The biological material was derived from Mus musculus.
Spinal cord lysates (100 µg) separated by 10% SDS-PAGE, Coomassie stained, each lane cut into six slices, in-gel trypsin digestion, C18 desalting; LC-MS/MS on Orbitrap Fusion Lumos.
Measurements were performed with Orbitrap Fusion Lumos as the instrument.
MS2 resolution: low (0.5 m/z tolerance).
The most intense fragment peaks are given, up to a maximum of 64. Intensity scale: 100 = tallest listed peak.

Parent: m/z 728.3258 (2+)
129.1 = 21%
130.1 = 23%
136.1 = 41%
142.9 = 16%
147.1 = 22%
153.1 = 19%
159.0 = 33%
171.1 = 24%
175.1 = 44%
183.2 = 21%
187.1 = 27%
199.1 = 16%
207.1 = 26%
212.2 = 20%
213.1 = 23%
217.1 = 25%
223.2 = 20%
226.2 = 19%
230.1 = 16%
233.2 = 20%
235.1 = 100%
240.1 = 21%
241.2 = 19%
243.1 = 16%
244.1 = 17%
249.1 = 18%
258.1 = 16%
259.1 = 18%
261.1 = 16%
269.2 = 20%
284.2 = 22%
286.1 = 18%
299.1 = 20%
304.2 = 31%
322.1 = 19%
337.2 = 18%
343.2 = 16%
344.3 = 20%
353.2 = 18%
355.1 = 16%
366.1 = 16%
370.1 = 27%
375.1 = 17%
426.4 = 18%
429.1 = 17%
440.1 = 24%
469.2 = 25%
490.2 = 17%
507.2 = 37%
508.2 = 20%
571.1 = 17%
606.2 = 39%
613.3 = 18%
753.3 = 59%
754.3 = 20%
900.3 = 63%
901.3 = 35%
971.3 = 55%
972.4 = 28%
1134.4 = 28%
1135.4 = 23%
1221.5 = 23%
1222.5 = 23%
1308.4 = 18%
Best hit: M[+15.9949]SSYAFFVQTCR, firm
Modifications: oxidation on M1; Measured neutral mass: 1454.637 Da; Order not shown by the fragments: M1-S2, Q9-C11
Fragment assignments:
| m/z | ion |
|---|---|
| 136.1 | imm(Y) |
| 175.1 | y1 |
| 207.1 | a2 |
| 217.1 | b2-18 |
| 235.1 | b2 |
| 304.2 | b3-18 |
| 322.1 | b3 |
| 490.2 | y4-17 |
| 507.2 | y4 |
| 606.2 | y5 |
| 753.3 | y6 |
| 754.3 | y6 13C |
| 900.3 | y7 |
| 901.3 | y7 13C |
| 971.3 | y8 |
| 972.4 | y8 13C |
| 1134.4 | y9 |
| 1135.4 | y9 13C |
| 1221.5 | y10 |